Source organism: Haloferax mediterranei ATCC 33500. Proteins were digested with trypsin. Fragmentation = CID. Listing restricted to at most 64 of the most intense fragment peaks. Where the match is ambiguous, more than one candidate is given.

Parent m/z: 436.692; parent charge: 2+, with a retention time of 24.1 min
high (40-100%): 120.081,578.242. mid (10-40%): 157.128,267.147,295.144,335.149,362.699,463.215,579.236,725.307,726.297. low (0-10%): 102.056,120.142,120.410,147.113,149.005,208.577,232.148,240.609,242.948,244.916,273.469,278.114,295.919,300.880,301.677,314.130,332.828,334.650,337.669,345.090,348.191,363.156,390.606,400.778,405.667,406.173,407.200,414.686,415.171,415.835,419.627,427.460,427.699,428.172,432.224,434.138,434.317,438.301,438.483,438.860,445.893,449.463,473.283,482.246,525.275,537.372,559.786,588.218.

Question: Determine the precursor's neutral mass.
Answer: The neutral mass is 871.369 Da, from (m/z − 1.00728) × 2.

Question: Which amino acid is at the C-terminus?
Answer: Lysine [K].

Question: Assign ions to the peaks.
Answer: 147.113 y1 +K, 348.191 y4 +GGS, 463.215 y5 +D, 578.242 y6 +D, 725.307 y7 +F, 363.156 y7^2+, 295.144 b2 +FF, 267.147 a2, 120.081 F immonium

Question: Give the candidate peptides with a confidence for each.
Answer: FFDDGGSK (0.99)

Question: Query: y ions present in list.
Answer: y1, y4, y5, y6 and y7.

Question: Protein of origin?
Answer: ABC-type D-xylose/L-arabinose transporter (ugpC3, I3R8K3), residues 12 to 19.